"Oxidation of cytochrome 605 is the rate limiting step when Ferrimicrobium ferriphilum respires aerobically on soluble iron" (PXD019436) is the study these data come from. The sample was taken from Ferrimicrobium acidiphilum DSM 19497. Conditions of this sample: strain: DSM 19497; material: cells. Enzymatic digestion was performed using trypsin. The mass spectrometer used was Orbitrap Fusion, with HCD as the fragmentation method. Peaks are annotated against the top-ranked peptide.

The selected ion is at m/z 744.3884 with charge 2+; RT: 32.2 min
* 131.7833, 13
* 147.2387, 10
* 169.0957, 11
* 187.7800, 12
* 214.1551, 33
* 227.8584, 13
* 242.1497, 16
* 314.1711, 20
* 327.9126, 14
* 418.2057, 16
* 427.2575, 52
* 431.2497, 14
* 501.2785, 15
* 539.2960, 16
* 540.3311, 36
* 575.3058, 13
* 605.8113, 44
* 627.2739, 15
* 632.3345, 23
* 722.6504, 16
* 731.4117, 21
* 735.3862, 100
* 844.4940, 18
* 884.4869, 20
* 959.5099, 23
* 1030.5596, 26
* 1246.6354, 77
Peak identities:
ion	m/z
y4	418.2057
y6	632.3345
y7	731.4117
y8	844.4940
y9	959.5099
y10	1030.5596
y12	1246.6354
b2	242.1497
b6-NH3	627.2739
a2	214.1551
prec-H2O++	735.3862
ID: QISEADLVLTGEGR
Match confidence: 99%
Share of listed intensity explained: 54%; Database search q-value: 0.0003; Protein's organism: Ferrimicrobium acidiphilum; Observed mass: 1486.762 Da; Order not fixed by the main ion series: Q1-I2, S3-E4, L9-T10, G11-R14